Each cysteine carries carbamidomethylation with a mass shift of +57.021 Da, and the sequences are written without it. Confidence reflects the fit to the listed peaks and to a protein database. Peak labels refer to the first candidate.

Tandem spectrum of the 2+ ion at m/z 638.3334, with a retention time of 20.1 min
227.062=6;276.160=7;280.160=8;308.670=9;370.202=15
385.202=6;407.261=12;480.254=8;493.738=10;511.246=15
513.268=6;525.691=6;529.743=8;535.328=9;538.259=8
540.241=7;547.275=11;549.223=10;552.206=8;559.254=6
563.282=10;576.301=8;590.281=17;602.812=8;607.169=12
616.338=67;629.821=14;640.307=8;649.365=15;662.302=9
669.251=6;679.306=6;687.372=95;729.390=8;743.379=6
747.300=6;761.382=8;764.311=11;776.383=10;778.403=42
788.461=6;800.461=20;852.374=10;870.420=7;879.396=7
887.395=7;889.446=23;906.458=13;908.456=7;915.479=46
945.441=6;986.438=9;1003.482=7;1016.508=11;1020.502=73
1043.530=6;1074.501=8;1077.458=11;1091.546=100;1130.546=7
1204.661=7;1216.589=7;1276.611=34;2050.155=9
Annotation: 407.261 is y3+ +LFK; 535.328 is y4+ +Q; 649.365 is y5+ +N; 778.403 is y6+ +E; 906.458 is y7+ +Q; 1020.502 is y8+ +N; 1091.546 is y9+ +A; 602.812 is y10++ +I; 370.202 is b4+; 761.382 is y6-NH3+; 889.446 is y7-NH3+; 1003.482 is y8-NH3+; 1074.501 is y9-NH3+; 480.254 is b5-H2O+; 852.374 is b8-NH3+; 629.821 is parent-NH3++
Top hit: AIANQENQLFK
How sure: very strong
Other contenders: none close
Modified residues: none; Chemical formula: C56H90N16O18; Monoisotopic mass: 1274.6619 Da; Intensity explained: 37%; Neutral mass: 1274.652 Da; Residues the ladder does not order: L9-K11

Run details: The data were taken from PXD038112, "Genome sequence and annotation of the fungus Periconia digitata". The biological material was derived from Periconia digitata. Sample conditions: strain: Y3 (CNCM I-4278); material: mycelium. Peptides were produced with trypsin as the protease. Acquired on timsTOF Pro.